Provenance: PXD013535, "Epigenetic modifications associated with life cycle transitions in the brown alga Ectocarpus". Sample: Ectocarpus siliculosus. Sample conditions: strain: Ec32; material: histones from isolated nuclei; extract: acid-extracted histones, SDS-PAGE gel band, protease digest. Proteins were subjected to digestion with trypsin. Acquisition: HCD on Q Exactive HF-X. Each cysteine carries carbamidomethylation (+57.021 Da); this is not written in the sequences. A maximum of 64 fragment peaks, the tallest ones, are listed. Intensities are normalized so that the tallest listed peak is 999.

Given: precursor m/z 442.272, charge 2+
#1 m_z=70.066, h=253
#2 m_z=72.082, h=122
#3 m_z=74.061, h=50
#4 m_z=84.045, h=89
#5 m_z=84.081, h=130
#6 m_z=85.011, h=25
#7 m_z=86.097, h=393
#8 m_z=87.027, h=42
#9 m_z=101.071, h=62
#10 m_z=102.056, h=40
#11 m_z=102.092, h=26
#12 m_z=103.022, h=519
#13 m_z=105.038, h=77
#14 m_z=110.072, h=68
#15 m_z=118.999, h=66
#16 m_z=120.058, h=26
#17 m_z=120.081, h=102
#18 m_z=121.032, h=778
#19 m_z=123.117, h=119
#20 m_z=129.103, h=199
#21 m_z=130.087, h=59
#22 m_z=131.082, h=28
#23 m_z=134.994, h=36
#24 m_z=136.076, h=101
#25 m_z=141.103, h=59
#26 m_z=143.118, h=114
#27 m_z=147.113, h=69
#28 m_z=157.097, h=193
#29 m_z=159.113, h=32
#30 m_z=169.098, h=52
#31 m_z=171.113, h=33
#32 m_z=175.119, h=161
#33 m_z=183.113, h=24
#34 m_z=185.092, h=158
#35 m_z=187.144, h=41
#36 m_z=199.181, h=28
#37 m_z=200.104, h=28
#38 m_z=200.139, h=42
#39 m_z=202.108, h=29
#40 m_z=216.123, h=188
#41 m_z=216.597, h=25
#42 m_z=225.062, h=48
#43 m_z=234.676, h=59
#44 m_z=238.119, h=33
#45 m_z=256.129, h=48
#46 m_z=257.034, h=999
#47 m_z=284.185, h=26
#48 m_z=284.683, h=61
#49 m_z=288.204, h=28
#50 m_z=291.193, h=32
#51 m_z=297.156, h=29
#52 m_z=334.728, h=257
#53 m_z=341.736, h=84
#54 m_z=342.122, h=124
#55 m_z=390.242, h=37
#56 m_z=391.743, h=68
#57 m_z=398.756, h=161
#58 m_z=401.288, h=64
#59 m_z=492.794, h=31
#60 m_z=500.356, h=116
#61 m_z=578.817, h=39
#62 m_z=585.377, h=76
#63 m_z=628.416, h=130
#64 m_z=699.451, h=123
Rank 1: SPAQVIIR, 0.99
PTMs: none
Elemental formula: C39H70N12O11
Matched intensity: 30%
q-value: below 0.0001
Taxon: Ectocarpus siliculosus
Measured neutral mass: 882.529 Da
Residues the ladder does not order: none
Assignments: 86.097 Imm-L/I | 70.066 Imm-P | 157.097 a2 | 398.756 y7^2 | 175.119 y1 | 185.092 b2 | 628.416 y5 | 699.451 y6 | 72.082 Imm-V | 500.356 y4 | 84.045 Imm-Q-NH3 | 401.288 y3 | 101.071 Imm-Q | 256.129 b3 | 390.242 y7-NH3^2 | 238.119 b3-H2O | 297.156 int PAQ | 288.204 y2